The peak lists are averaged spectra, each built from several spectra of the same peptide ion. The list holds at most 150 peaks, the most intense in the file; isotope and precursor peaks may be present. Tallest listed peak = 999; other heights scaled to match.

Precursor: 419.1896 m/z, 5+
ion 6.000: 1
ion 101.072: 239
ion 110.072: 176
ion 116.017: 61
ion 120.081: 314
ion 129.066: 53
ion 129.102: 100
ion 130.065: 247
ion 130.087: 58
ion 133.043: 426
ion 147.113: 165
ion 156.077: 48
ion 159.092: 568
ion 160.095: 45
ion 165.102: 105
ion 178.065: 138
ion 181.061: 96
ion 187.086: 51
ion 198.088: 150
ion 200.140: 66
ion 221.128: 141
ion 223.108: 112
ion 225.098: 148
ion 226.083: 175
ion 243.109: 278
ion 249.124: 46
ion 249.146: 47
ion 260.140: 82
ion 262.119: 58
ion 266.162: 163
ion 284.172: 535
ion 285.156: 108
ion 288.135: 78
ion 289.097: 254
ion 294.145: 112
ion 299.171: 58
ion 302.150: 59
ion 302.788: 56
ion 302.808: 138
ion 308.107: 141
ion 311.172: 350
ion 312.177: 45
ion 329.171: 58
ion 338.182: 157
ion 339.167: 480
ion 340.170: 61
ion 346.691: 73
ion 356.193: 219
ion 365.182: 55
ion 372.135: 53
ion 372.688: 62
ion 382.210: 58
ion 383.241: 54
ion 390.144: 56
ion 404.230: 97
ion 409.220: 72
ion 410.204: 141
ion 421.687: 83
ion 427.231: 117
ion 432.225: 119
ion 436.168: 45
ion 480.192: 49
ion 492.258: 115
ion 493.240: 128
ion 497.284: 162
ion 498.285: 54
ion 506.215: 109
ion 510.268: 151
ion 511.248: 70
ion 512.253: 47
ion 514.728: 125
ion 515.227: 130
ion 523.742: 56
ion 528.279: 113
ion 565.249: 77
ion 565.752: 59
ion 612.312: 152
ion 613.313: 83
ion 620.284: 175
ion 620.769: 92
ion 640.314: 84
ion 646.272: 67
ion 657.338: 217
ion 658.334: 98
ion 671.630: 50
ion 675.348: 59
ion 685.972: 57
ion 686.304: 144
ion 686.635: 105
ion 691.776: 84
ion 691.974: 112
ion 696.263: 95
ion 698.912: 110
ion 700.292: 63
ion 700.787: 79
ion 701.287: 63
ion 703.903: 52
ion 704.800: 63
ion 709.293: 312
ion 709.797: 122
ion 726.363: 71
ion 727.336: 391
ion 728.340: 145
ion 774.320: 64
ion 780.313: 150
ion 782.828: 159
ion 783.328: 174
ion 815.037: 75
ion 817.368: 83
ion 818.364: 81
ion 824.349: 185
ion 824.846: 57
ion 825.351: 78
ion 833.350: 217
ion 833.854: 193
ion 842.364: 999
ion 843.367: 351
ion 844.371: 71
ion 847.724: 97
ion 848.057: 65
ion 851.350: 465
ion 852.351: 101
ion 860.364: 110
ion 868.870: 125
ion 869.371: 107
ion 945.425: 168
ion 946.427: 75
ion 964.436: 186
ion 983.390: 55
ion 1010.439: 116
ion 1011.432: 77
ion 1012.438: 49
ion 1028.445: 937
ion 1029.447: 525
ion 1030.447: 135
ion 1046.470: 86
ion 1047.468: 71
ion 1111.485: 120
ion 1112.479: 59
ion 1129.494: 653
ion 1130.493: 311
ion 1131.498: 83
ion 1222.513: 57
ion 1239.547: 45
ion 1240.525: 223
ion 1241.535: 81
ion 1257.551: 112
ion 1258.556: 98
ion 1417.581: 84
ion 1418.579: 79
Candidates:
- QNLATFC[Carbamidomethyl]QTWDDDNVHK	confident, 99%
Modifications: carbamidomethylation on C7
Bonds covered: 15 of 16
Stretches of unproven order: Q1-N2
Explained peaks: a(1) = 101.072, imm(H) = 110.072, imm(F) = 120.081, y(1)-H2O = 129.102, y(1)-NH3 = 130.087, imm(C(cam)) = 133.043, y(1) = 147.113, imm(W) = 159.092, imm(W) isotope = 160.095, internal-TF-CO = 221.128, b(2)-H2O = 225.098, b(2)-NH3 = 226.083, b(2) = 243.109, internal-TF = 249.124, y(4)++ = 249.146, internal-TW-CO = 260.140, y(2)-H2O = 266.162, y(2) = 284.172, internal-TW = 288.135, internal-C[Carbamidomethyl]Q = 289.097, internal-NLA = 299.171, internal-FC[Carbamidomethyl] = 308.107, b(3)-H2O = 338.182, b(3)-NH3 = 339.167, b(3)-NH3 isotope = 340.170, b(3) = 356.193, internal-C[Carbamidomethyl]QT-H2O = 372.135, y(3) = 383.241, internal-C[Carbamidomethyl]QT = 390.144, b(4)-H2O = 409.220, b(4)-NH3 = 410.204, y(7)++ = 421.687, b(4) = 427.231, internal-FC[Carbamidomethyl]Q = 436.168, internal-ATFC[Carbamidomethyl] = 480.192, y(4) = 497.284, y(4) isotope = 498.285, y(8)-NH3++ = 506.215, b(5)-H2O = 510.268, b(5)-NH3 = 511.248, b(5)-NH3 isotope = 512.253, y(8)++ = 514.728, y(8)++ isotope = 515.227, precursor++++ = 523.742, b(5) = 528.279, y(9)++ = 565.249, y(9)++ isotope = 565.752, y(5) = 612.312, y(5) isotope = 613.313, y(10)-NH3++ = 620.769, b(6)-H2O = 657.338, b(6)-H2O isotope = 658.334, b(6) = 675.348, y(11)-H2O++ = 700.292, y(11)-NH3++ = 700.787, y(11)-NH3++ isotope = 701.287, y(11)++ = 709.293, y(11)++ isotope = 709.797, y(6) = 727.336, y(6) isotope = 728.340, y(12)-NH3++ = 774.320, y(12)++ = 782.828, y(12)++ isotope = 783.328, b(7)-H2O = 817.368, b(7)-H2O isotope = 818.364, y(7)-H2O = 824.349, y(7)-H2O isotope = 825.351, y(13)++ = 833.350, y(13)++ isotope = 833.854, y(7) = 842.364, y(7) isotope = 843.367, y(7) 2nd isotope = 844.371, y(14)-NH3++ = 860.364, y(14)++ = 868.870, y(14)++ isotope = 869.371, b(8)-H2O = 945.425, b(8)-H2O isotope = 946.427, y(8)-H2O = 1010.439, y(8)-H2O isotope = 1011.432, y(8)-H2O 2nd isotope = 1012.438, y(8) = 1028.445, y(8) isotope = 1029.447, y(8) 2nd isotope = 1030.447, b(9)-H2O = 1046.470, b(9)-H2O isotope = 1047.468, y(9)-H2O = 1111.485, y(9)-H2O isotope = 1112.479, y(9) = 1129.494, y(9) isotope = 1130.493, y(9) 2nd isotope = 1131.498, y(10)-H2O = 1239.547, y(10)-NH3 = 1240.525, y(10)-NH3 isotope = 1241.535, y(10) = 1257.551, y(10) isotope = 1258.556, y(11) = 1417.581, y(11) isotope = 1418.579

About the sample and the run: Sample organism: Escherichia coli. Method used for fragmentation: HCD.